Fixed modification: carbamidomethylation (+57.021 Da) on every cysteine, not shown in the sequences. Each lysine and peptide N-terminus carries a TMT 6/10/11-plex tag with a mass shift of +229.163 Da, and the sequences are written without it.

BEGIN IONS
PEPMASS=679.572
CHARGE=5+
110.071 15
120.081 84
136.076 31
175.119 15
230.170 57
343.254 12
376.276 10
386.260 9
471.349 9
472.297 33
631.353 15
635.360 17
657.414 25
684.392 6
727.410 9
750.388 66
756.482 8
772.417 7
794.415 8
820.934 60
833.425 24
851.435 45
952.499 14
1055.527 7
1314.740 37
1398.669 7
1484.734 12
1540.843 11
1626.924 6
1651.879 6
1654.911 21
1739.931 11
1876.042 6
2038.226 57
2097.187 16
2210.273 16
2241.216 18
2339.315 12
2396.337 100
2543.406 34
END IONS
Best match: IEYDTFGELKVPNDKYYGAQTVR [0.99]
PTMs: only the fixed ones
Calculated mass: 3392.8225 Da
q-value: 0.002
Organism: Homo sapiens
Neutral mass: 3392.824 Da
Explained peaks: y1+ 175.119, y6+ 631.353, y7+ 794.415, y9+ 1314.740, y12++ 820.934, y13+ 1739.931, y14+ 2097.187, y15+ 2210.273, y16+ 2339.315, y17+ 2396.337, y18+ 2543.406, b1+ 343.254, b2+ 472.297, b3+ 635.360, b4+ 750.388, b5+ 851.435, b7+ 1055.527, b10+ 1654.911, b5-H2O+ 833.425, a10+ 1626.924, LK internal 471.349, GELK internal 657.414, KYY internal 684.392, imm F 120.081, imm Y 136.076, intact tag 230.170

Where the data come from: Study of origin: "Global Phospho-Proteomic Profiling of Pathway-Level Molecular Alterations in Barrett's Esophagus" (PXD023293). Sample source (organism): Homo sapiens. Sample details: material: esophageal biopsy; multiplexed: Barrett's esophagus, paired adjacent normal and non-Barrett's control biopsies. enzyme=trypsin. MS/MS acquired on Q Exactive HF-X. The peak lists were processed by MaxQuant, which moves fragments of known charge to their 1+ m/z.